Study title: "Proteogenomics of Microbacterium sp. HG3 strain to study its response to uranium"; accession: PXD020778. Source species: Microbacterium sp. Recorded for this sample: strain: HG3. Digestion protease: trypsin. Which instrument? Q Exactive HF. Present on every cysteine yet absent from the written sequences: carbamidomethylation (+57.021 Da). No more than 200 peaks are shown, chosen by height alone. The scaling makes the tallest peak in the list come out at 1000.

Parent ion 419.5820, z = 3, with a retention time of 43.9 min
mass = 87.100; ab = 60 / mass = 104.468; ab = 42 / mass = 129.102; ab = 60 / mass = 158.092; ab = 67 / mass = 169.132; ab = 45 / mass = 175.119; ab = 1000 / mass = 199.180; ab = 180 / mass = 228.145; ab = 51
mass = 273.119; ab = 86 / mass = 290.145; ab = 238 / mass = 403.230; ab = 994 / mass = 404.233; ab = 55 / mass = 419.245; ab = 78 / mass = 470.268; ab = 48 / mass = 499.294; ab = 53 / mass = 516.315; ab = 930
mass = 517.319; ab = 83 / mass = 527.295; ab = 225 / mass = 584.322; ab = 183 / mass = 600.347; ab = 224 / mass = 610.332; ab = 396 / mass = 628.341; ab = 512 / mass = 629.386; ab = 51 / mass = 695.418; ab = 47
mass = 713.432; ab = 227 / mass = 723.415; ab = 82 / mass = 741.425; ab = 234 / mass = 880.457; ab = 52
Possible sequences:
  AREIGTILIDR (prob. 99%)
Mods: none; Molecular formula: C54H97N17O17; Calculated mass: 1255.7248 Da; Bond coverage: 8 of 10; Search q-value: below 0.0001; Source protein: 4-aminobutyrate--2-oxoglutarate transaminase (gabT, A0ACD4B3L7); Measured neutral mass: 1255.724 Da; Order taken from the database: A1-R2, E3-I4
Identified fragments: 175.119 is y_1, 290.145 is y_2, 403.230 is y_3, 516.315 is y_4, 228.145 is b_2, 470.268 is b_4, 527.295 is b_5, 628.341 is b_6, 741.425 is b_7, 158.092 is y_1-NH3, 273.119 is y_2-NH3, 610.332 is b_6-H2O, 723.415 is b_7-H2O, 600.347 is a_6, 713.432 is a_7, 404.233 is y_3 isotope, 517.319 is y_4 isotope